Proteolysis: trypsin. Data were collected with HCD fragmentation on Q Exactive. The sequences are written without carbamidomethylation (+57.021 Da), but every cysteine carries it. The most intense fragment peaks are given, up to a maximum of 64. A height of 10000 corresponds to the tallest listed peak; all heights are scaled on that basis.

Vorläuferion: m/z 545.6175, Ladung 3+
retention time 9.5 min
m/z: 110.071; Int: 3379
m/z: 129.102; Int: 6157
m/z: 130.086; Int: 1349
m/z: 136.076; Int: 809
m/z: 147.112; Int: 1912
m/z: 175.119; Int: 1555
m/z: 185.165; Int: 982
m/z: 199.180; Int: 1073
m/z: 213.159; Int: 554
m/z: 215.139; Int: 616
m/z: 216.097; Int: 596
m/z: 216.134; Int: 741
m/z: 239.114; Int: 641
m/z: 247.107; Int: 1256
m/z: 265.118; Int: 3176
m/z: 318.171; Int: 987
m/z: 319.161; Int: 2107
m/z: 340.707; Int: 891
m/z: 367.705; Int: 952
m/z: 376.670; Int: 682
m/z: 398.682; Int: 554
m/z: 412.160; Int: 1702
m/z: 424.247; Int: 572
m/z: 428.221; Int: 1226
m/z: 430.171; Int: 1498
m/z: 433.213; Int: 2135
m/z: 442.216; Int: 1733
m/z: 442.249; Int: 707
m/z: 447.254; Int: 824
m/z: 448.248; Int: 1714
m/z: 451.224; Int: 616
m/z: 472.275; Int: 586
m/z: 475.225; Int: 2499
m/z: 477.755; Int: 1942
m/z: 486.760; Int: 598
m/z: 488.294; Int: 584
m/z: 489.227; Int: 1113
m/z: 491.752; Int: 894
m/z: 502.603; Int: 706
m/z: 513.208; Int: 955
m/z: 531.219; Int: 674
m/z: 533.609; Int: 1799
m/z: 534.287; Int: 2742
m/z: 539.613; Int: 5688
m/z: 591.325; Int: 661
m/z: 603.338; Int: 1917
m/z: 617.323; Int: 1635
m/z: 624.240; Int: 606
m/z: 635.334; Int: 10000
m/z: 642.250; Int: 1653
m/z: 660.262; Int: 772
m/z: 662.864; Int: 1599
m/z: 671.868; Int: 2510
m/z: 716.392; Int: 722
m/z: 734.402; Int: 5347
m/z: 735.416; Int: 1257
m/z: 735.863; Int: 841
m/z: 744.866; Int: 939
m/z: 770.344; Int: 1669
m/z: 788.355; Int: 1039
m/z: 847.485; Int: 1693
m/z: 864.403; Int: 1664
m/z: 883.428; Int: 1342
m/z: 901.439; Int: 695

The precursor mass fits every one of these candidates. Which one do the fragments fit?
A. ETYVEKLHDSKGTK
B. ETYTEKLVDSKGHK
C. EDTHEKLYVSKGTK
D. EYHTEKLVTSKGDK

Option D. Totals of matched b and y ions: 4 for A, 6 for B, 2 for C and 20 for D.

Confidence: secure
Peak assignments: Imm-H = 110.071, y1-H2O = 129.102, y1-NH3 = 130.086, Imm-Y = 136.076, y1 = 147.112, LV-CO internal = 185.165, LV internal = 213.159, SK internal = 216.134, HT internal = 239.114, a2 = 265.118, y6++ = 318.171, y3 = 319.161, y7++ = 367.705, b3-H2O = 412.160, y8++ = 424.247, b3 = 430.171, b7-H2O++ = 442.216, y4 = 447.254, y12+++ = 448.248, b7++ = 451.224, TEKL internal = 472.275, y9++ = 488.294, b8-H2O++ = 491.752, y13+++ = 502.603, b4-H2O = 513.208, b4 = 531.219, y5 = 534.287, p-H2O+++ = 539.613, y11++ = 603.338, y6-H2O = 617.323, y6 = 635.334, b5-H2O = 642.250, b5 = 660.262, y12-H2O++ = 662.864, y12++ = 671.868, y7-H2O = 716.392, y7 = 734.402, b13-H2O++ = 735.863, b13++ = 744.866, b6-H2O = 770.344, b6 = 788.355, y8 = 847.485, b7-H2O = 883.428, b7 = 901.439